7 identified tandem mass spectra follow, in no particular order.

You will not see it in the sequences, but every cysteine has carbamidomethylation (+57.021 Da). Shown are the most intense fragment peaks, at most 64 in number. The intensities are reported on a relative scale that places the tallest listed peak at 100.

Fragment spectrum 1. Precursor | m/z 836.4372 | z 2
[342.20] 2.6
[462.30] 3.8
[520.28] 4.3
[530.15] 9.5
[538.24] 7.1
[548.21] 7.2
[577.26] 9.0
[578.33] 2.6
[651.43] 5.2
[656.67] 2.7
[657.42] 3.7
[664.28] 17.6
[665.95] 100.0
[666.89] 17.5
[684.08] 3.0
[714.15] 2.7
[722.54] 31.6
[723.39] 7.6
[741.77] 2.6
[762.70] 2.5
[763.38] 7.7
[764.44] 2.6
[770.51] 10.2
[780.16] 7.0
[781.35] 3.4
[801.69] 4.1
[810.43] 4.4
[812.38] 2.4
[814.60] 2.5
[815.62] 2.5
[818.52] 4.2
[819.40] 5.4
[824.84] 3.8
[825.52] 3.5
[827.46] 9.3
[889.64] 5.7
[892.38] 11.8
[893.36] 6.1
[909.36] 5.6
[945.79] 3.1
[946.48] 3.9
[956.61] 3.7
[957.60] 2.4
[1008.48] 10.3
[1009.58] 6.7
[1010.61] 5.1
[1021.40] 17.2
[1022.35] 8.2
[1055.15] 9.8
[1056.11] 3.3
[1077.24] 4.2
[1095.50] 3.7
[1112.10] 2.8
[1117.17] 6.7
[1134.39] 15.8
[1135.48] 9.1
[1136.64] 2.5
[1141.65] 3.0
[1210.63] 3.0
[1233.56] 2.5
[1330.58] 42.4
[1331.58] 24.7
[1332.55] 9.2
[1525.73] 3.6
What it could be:
1) LDIPVLEEVSDSDIK (99%)
Error: -1.0 ppm
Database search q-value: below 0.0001
Explained peaks:
[342.20] 2.6 = b3
[462.30] 3.8 = y4
[520.28] 4.3 = b5-H2O
[530.15] 9.5 = none
[538.24] 7.1 = b5
[548.21] 7.2 = none
[577.26] 9.0 = y5
[578.33] 2.6 = y5 iso1
[651.43] 5.2 = b6
[656.67] 2.7 = none
[657.42] 3.7 = none
[664.28] 17.6 = y6
[665.95] 100.0 = y12++
[666.89] 17.5 = none
[684.08] 3.0 = none
[714.15] 2.7 = none
[722.54] 31.6 = y13++
[723.39] 7.6 = none
[741.77] 2.6 = none
[762.70] 2.5 = none
[763.38] 7.7 = none
[764.44] 2.6 = none
[770.51] 10.2 = none
[780.16] 7.0 = none
[781.35] 3.4 = none
[801.69] 4.1 = none
[810.43] 4.4 = none
[812.38] 2.4 = none
[814.60] 2.5 = none
[815.62] 2.5 = none
[818.52] 4.2 = none
[819.40] 5.4 = none
[824.84] 3.8 = none
[825.52] 3.5 = none
[827.46] 9.3 = precursor-H2O++
[889.64] 5.7 = none
[892.38] 11.8 = y8
[893.36] 6.1 = y8 iso1
[909.36] 5.6 = b8
[945.79] 3.1 = none
[946.48] 3.9 = none
[956.61] 3.7 = none
[957.60] 2.4 = none
[1008.48] 10.3 = b9
[1009.58] 6.7 = b9 iso1
[1010.61] 5.1 = none
[1021.40] 17.2 = y9
[1022.35] 8.2 = y9 iso1
[1055.15] 9.8 = none
[1056.11] 3.3 = none
[1077.24] 4.2 = none
[1095.50] 3.7 = b10
[1112.10] 2.8 = none
[1117.17] 6.7 = none
[1134.39] 15.8 = y10
[1135.48] 9.1 = y10 iso1
[1136.64] 2.5 = none
[1141.65] 3.0 = none
[1210.63] 3.0 = b11
[1233.56] 2.5 = y11
[1330.58] 42.4 = y12
[1331.58] 24.7 = y12 iso1
[1332.55] 9.2 = none
[1525.73] 3.6 = b14

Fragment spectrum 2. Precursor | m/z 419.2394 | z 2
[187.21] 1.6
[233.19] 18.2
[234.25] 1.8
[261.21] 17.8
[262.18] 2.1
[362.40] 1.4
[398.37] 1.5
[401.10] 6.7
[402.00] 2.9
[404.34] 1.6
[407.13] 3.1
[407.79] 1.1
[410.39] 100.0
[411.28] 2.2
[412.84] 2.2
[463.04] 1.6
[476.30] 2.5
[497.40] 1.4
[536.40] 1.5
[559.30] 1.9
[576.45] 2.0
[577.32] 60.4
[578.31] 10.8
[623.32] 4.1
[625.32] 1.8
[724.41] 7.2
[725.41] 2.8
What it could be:
1) IFTTLDK (98%)
Error: -0.1 ppm
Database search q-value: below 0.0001
Explained peaks:
[187.21] 1.6 = none
[233.19] 18.2 = a2
[234.25] 1.8 = none
[261.21] 17.8 = b2
[262.18] 2.1 = y2
[362.40] 1.4 = none
[398.37] 1.5 = none
[401.10] 6.7 = none
[402.00] 2.9 = none
[404.34] 1.6 = none
[407.13] 3.1 = none
[407.79] 1.1 = none
[410.39] 100.0 = precursor-H2O++
[411.28] 2.2 = none
[412.84] 2.2 = none
[463.04] 1.6 = none
[476.30] 2.5 = y4
[497.40] 1.4 = none
[536.40] 1.5 = none
[559.30] 1.9 = none
[576.45] 2.0 = none
[577.32] 60.4 = y5
[578.31] 10.8 = y5 iso1
[623.32] 4.1 = none
[625.32] 1.8 = none
[724.41] 7.2 = y6
[725.41] 2.8 = y6 iso1

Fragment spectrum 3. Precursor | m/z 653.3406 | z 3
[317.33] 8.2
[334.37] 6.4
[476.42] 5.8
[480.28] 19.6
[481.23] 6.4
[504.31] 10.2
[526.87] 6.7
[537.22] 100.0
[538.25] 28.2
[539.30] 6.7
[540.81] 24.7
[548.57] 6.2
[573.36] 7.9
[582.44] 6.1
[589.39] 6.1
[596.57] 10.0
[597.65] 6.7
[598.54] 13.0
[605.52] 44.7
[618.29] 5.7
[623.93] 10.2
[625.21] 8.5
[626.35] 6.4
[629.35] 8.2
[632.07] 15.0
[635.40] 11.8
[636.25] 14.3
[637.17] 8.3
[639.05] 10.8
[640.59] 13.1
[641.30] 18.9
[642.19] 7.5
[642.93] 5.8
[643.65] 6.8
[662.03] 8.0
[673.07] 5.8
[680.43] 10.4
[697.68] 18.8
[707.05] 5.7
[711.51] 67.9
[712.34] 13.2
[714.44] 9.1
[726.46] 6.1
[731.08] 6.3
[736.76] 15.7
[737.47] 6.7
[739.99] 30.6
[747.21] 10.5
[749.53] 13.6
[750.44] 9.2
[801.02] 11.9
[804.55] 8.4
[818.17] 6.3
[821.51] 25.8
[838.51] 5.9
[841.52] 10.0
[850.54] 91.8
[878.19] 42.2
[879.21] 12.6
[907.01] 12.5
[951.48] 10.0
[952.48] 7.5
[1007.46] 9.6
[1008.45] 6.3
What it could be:
1) INDHLMAGVEEVLGYLGK (98%)
Error: +1.1 ppm
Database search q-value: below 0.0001
Protein: Sodium/hydrogen exchanger (A0A8W8IUB7)
Explained peaks:
[317.33] 8.2 = y3
[334.37] 6.4 = none
[476.42] 5.8 = b9++
[480.28] 19.6 = y4 or b4
[481.23] 6.4 = none
[504.31] 10.2 = y9++
[526.87] 6.7 = none
[537.22] 100.0 = y5
[538.25] 28.2 = y5 iso1
[539.30] 6.7 = none
[540.81] 24.7 = b10++
[548.57] 6.2 = none
[573.36] 7.9 = none
[582.44] 6.1 = y11++
[589.39] 6.1 = none
[596.57] 10.0 = none
[597.65] 6.7 = none
[598.54] 13.0 = none
[605.52] 44.7 = b11++
[618.29] 5.7 = none
[623.93] 10.2 = none
[625.21] 8.5 = none
[626.35] 6.4 = none
[629.35] 8.2 = none
[632.07] 15.0 = none
[635.40] 11.8 = none
[636.25] 14.3 = none
[637.17] 8.3 = none
[639.05] 10.8 = none
[640.59] 13.1 = none
[641.30] 18.9 = none
[642.19] 7.5 = none
[642.93] 5.8 = none
[643.65] 6.8 = none
[662.03] 8.0 = none
[673.07] 5.8 = none
[680.43] 10.4 = none
[697.68] 18.8 = none
[707.05] 5.7 = none
[711.51] 67.9 = b13++
[712.34] 13.2 = none
[714.44] 9.1 = none
[726.46] 6.1 = none
[731.08] 6.3 = none
[736.76] 15.7 = none
[737.47] 6.7 = none
[739.99] 30.6 = y14++ or b14++
[747.21] 10.5 = none
[749.53] 13.6 = y7
[750.44] 9.2 = none
[801.02] 11.9 = none
[804.55] 8.4 = none
[818.17] 6.3 = none
[821.51] 25.8 = b15++
[838.51] 5.9 = none
[841.52] 10.0 = none
[850.54] 91.8 = none
[878.19] 42.2 = b16++
[879.21] 12.6 = none
[907.01] 12.5 = none
[951.48] 10.0 = b9
[952.48] 7.5 = b9 iso1
[1007.46] 9.6 = y9
[1008.45] 6.3 = y9 iso1

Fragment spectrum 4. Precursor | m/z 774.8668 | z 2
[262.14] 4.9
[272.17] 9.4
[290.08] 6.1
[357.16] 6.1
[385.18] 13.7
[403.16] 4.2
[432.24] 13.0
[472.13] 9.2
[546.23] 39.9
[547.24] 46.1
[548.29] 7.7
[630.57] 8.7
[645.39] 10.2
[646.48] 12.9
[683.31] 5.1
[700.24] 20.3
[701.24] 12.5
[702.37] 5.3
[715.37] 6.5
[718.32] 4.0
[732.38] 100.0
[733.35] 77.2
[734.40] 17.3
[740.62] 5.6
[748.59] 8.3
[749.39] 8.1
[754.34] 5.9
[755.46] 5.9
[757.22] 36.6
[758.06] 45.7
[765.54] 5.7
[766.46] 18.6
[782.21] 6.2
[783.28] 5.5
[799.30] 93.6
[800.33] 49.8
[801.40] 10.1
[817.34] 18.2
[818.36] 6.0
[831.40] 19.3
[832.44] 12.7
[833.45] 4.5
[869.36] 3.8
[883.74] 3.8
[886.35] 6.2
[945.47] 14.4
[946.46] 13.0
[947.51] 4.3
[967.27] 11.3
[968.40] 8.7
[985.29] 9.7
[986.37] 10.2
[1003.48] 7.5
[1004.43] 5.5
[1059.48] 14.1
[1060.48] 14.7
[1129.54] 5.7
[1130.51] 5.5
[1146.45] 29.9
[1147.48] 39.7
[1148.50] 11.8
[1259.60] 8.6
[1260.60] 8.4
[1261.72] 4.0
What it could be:
1) ECISNNVSVNGLDK (99%)
Error: -3.8 ppm
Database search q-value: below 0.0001
Explained peaks:
[262.14] 4.9 = none
[272.17] 9.4 = b2-H2O
[290.08] 6.1 = b2
[357.16] 6.1 = y3-H2O
[385.18] 13.7 = b3-H2O
[403.16] 4.2 = b3
[432.24] 13.0 = y4
[472.13] 9.2 = b4-H2O
[546.23] 39.9 = y5
[547.24] 46.1 = none
[548.29] 7.7 = none
[630.57] 8.7 = y12++
[645.39] 10.2 = y6
[646.48] 12.9 = none
[683.31] 5.1 = none
[700.24] 20.3 = b6-H2O
[701.24] 12.5 = none
[702.37] 5.3 = none
[715.37] 6.5 = y7-NH3
[718.32] 4.0 = b6
[732.38] 100.0 = y7
[733.35] 77.2 = none
[734.40] 17.3 = none
[740.62] 5.6 = none
[748.59] 8.3 = none
[749.39] 8.1 = none
[754.34] 5.9 = none
[755.46] 5.9 = none
[757.22] 36.6 = none
[758.06] 45.7 = none
[765.54] 5.7 = none
[766.46] 18.6 = none
[782.21] 6.2 = none
[783.28] 5.5 = none
[799.30] 93.6 = b7-H2O
[800.33] 49.8 = b7-H2O iso1
[801.40] 10.1 = none
[817.34] 18.2 = b7
[818.36] 6.0 = b7 iso1
[831.40] 19.3 = y8
[832.44] 12.7 = y8 iso1
[833.45] 4.5 = none
[869.36] 3.8 = none
[883.74] 3.8 = none
[886.35] 6.2 = b8-H2O
[945.47] 14.4 = y9
[946.46] 13.0 = none
[947.51] 4.3 = none
[967.27] 11.3 = none
[968.40] 8.7 = none
[985.29] 9.7 = none
[986.37] 10.2 = b9-NH3
[1003.48] 7.5 = b9
[1004.43] 5.5 = b9 iso1
[1059.48] 14.1 = y10
[1060.48] 14.7 = none
[1129.54] 5.7 = y11-NH3
[1130.51] 5.5 = none
[1146.45] 29.9 = y11
[1147.48] 39.7 = none
[1148.50] 11.8 = none
[1259.60] 8.6 = y12
[1260.60] 8.4 = y12 iso1
[1261.72] 4.0 = none

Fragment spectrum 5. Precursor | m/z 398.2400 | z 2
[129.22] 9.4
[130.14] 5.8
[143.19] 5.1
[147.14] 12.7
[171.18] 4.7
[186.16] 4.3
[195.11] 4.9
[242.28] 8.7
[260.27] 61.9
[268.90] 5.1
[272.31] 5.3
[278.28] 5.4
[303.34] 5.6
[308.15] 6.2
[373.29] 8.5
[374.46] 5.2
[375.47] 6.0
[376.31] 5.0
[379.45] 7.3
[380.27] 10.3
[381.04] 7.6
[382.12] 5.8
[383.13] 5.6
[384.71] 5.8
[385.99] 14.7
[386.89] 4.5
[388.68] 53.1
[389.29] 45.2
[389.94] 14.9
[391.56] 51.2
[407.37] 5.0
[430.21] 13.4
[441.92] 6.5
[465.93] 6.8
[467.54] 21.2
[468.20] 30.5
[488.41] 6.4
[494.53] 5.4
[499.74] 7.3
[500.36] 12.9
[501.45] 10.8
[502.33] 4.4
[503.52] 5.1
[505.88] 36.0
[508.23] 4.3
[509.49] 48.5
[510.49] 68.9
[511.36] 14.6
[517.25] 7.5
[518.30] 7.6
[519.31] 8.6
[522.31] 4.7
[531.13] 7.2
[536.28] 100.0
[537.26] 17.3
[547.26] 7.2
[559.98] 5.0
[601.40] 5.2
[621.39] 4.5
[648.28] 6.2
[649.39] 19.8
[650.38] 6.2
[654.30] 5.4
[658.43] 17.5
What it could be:
1) HGLVEIK (99%)
Error: +0.5 ppm
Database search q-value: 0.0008
Explained peaks:
[129.22] 9.4 = y1-H2O
[130.14] 5.8 = none
[143.19] 5.1 = none
[147.14] 12.7 = y1
[171.18] 4.7 = none
[186.16] 4.3 = none
[195.11] 4.9 = b2
[242.28] 8.7 = y2-H2O
[260.27] 61.9 = y2
[268.90] 5.1 = none
[272.31] 5.3 = none
[278.28] 5.4 = none
[303.34] 5.6 = none
[308.15] 6.2 = b3
[373.29] 8.5 = none
[374.46] 5.2 = none
[375.47] 6.0 = none
[376.31] 5.0 = none
[379.45] 7.3 = none
[380.27] 10.3 = none
[381.04] 7.6 = none
[382.12] 5.8 = none
[383.13] 5.6 = none
[384.71] 5.8 = none
[385.99] 14.7 = none
[386.89] 4.5 = none
[388.68] 53.1 = none
[389.29] 45.2 = none
[389.94] 14.9 = none
[391.56] 51.2 = none
[407.37] 5.0 = b4
[430.21] 13.4 = none
[441.92] 6.5 = none
[465.93] 6.8 = none
[467.54] 21.2 = none
[468.20] 30.5 = none
[488.41] 6.4 = y4
[494.53] 5.4 = none
[499.74] 7.3 = none
[500.36] 12.9 = none
[501.45] 10.8 = none
[502.33] 4.4 = none
[503.52] 5.1 = none
[505.88] 36.0 = none
[508.23] 4.3 = none
[509.49] 48.5 = none
[510.49] 68.9 = none
[511.36] 14.6 = none
[517.25] 7.5 = none
[518.30] 7.6 = b5-H2O
[519.31] 8.6 = none
[522.31] 4.7 = none
[531.13] 7.2 = none
[536.28] 100.0 = b5
[537.26] 17.3 = b5 iso1
[547.26] 7.2 = none
[559.98] 5.0 = none
[601.40] 5.2 = y5
[621.39] 4.5 = a6
[648.28] 6.2 = none
[649.39] 19.8 = b6
[650.38] 6.2 = b6 iso1
[654.30] 5.4 = none
[658.43] 17.5 = y6

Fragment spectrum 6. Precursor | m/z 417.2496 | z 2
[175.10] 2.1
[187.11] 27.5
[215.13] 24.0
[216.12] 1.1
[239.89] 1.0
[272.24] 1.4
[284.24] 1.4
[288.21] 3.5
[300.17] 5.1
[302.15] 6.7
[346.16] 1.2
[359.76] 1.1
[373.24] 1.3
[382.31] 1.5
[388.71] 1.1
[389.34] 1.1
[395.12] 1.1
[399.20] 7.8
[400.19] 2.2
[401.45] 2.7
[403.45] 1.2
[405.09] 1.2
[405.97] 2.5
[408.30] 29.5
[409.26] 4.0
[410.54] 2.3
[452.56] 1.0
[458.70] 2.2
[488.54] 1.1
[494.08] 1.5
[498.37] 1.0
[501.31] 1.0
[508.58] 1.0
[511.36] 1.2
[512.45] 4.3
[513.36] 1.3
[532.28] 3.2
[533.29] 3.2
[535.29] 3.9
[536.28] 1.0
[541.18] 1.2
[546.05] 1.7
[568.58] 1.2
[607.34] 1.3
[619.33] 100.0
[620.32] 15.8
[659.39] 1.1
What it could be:
1) TISMLLR (99%)
Error: +0.7 ppm
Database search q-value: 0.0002
Explained peaks:
[175.10] 2.1 = y1
[187.11] 27.5 = a2
[215.13] 24.0 = b2
[216.12] 1.1 = none
[239.89] 1.0 = none
[272.24] 1.4 = none
[284.24] 1.4 = none
[288.21] 3.5 = y2
[300.17] 5.1 = none
[302.15] 6.7 = b3
[346.16] 1.2 = none
[359.76] 1.1 = none
[373.24] 1.3 = none
[382.31] 1.5 = none
[388.71] 1.1 = none
[389.34] 1.1 = none
[395.12] 1.1 = none
[399.20] 7.8 = none
[400.19] 2.2 = none
[401.45] 2.7 = none
[403.45] 1.2 = none
[405.09] 1.2 = none
[405.97] 2.5 = none
[408.30] 29.5 = precursor-H2O++
[409.26] 4.0 = none
[410.54] 2.3 = none
[452.56] 1.0 = none
[458.70] 2.2 = none
[488.54] 1.1 = none
[494.08] 1.5 = none
[498.37] 1.0 = none
[501.31] 1.0 = none
[508.58] 1.0 = none
[511.36] 1.2 = none
[512.45] 4.3 = none
[513.36] 1.3 = none
[532.28] 3.2 = y4
[533.29] 3.2 = none
[535.29] 3.9 = none
[536.28] 1.0 = none
[541.18] 1.2 = none
[546.05] 1.7 = none
[568.58] 1.2 = none
[607.34] 1.3 = none
[619.33] 100.0 = y5
[620.32] 15.8 = y5 iso1
[659.39] 1.1 = none

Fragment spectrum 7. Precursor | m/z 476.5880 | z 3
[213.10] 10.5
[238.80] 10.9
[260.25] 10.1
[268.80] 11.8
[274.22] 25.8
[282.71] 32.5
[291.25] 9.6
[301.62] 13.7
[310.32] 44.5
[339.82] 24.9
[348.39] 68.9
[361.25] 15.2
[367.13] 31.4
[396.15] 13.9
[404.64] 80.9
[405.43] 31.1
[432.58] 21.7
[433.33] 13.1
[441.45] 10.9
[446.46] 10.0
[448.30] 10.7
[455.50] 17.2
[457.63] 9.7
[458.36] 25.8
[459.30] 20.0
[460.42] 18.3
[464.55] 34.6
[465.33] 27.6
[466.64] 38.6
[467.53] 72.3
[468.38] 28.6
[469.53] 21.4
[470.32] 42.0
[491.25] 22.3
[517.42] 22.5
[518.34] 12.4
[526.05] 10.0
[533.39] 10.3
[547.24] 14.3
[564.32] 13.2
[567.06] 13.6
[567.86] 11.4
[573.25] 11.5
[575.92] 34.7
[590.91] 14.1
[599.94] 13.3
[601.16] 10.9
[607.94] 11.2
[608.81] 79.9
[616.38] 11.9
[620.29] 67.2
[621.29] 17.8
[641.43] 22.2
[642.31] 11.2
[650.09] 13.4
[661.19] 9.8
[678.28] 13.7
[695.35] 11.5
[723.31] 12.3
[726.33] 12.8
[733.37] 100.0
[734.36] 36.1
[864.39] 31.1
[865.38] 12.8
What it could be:
1) KLHNAMLENVMK (99%)
Error: -0.2 ppm
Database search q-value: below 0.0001
Explained peaks:
[213.10] 10.5 = none
[238.80] 10.9 = none
[260.25] 10.1 = none
[268.80] 11.8 = none
[274.22] 25.8 = none
[282.71] 32.5 = b5++
[291.25] 9.6 = none
[301.62] 13.7 = none
[310.32] 44.5 = none
[339.82] 24.9 = none
[348.39] 68.9 = b6++
[361.25] 15.2 = b3-H2O
[367.13] 31.4 = y6++
[396.15] 13.9 = none
[404.64] 80.9 = b7++
[405.43] 31.1 = none
[432.58] 21.7 = none
[433.33] 13.1 = none
[441.45] 10.9 = none
[446.46] 10.0 = none
[448.30] 10.7 = none
[455.50] 17.2 = none
[457.63] 9.7 = none
[458.36] 25.8 = none
[459.30] 20.0 = none
[460.42] 18.3 = none
[464.55] 34.6 = none
[465.33] 27.6 = none
[466.64] 38.6 = none
[467.53] 72.3 = none
[468.38] 28.6 = none
[469.53] 21.4 = none
[470.32] 42.0 = none
[491.25] 22.3 = y4
[517.42] 22.5 = none
[518.34] 12.4 = none
[526.05] 10.0 = none
[533.39] 10.3 = none
[547.24] 14.3 = b5-NH3
[564.32] 13.2 = b5
[567.06] 13.6 = none
[567.86] 11.4 = none
[573.25] 11.5 = none
[575.92] 34.7 = b10++
[590.91] 14.1 = none
[599.94] 13.3 = none
[601.16] 10.9 = none
[607.94] 11.2 = none
[608.81] 79.9 = none
[616.38] 11.9 = none
[620.29] 67.2 = y5
[621.29] 17.8 = y5 iso1
[641.43] 22.2 = b11++ or y11-H2O++
[642.31] 11.2 = none
[650.09] 13.4 = none
[661.19] 9.8 = none
[678.28] 13.7 = none
[695.35] 11.5 = b6
[723.31] 12.3 = none
[726.33] 12.8 = none
[733.37] 100.0 = y6
[734.36] 36.1 = y6 iso1
[864.39] 31.1 = y7
[865.38] 12.8 = y7 iso1

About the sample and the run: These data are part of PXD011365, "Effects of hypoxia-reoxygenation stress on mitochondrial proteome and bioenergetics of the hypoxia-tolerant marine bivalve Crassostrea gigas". This sample is of Magallana gigas origin. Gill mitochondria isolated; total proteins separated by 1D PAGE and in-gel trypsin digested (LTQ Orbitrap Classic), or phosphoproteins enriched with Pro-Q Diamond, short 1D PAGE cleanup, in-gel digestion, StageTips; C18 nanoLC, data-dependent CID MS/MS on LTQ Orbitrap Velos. enzyme=trypsin. MS2 resolution: low (0.5 m/z tolerance).